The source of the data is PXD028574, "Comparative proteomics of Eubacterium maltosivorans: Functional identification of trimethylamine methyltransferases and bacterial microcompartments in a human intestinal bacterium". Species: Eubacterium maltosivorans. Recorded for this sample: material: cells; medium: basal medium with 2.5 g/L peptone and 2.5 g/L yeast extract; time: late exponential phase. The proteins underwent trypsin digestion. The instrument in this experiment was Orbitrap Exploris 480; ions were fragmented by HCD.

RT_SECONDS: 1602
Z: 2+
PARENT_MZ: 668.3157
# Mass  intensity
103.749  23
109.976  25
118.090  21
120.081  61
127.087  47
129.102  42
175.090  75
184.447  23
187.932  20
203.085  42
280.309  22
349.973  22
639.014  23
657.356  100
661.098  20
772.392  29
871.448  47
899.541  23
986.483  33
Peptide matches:
1. AMFDVDPDQIGK (confidence 0.90)
Intensity explained: 61% | Bonds covered: 5 of 11 | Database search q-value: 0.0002 | Source protein: Redox-sensing transcriptional repressor Rex (rex, A0A4P9CBU5) | Taxon: Eubacterium maltosivorans | Observed mass: 1334.617 Da
Identified fragments: [(657.356, "y6"), (772.392, "y7"), (871.448, "y8"), (986.483, "y9"), (203.085, "b2"), (129.102, "y1-H2O"), (175.090, "a2"), (120.081, "Imm-F")]